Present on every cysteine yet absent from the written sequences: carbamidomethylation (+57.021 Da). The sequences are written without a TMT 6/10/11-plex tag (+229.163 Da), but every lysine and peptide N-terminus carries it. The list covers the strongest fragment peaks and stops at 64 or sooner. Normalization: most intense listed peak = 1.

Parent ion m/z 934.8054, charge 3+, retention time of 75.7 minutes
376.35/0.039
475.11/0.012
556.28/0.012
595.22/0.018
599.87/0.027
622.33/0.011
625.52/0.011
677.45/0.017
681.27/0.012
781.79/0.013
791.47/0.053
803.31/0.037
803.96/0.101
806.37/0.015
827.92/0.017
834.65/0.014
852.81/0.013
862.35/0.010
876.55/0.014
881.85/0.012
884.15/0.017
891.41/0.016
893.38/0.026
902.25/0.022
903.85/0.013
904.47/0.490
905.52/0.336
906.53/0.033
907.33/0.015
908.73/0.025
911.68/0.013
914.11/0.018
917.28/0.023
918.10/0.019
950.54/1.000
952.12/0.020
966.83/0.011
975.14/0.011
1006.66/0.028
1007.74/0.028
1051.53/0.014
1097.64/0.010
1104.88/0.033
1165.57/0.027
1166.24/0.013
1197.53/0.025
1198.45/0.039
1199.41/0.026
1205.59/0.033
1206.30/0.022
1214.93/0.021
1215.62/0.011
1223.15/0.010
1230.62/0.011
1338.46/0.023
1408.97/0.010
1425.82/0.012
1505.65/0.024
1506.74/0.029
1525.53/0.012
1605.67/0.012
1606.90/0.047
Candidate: SYDPVLPPVPDDIDDEEDSVK
Probability: 0.99
Calculated monoisotopic mass: 2801.3900 Da
Precursor error: +1.5 ppm
Intensity explained: 35%
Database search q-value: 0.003
Protein's organism: Mus musculus
Residues the ladder does not order: S1-D3, P4-V5, P7-V9, P10-I13, D14-V20
Peak assignments:
376.35 y1
1165.57 y8
803.31 y12++
1006.66 y16++
1104.88 y18++
791.47 b5
904.47 b6
1506.74 b12-H2O
905.52 b6 M+1

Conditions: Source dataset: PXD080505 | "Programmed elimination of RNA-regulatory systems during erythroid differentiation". The study's record names Homo sapiens and Mus musculus. Experimental condition: material: sorted blood reticulocytes; method: TMT multiplexed, SPS-MS3 with FAIMS; fraction: BPRP fraction 05. Enzyme: trypsin. Fragmentation: CID. Low-resolution MS/MS; allow 0.5 m/z on fragment masses.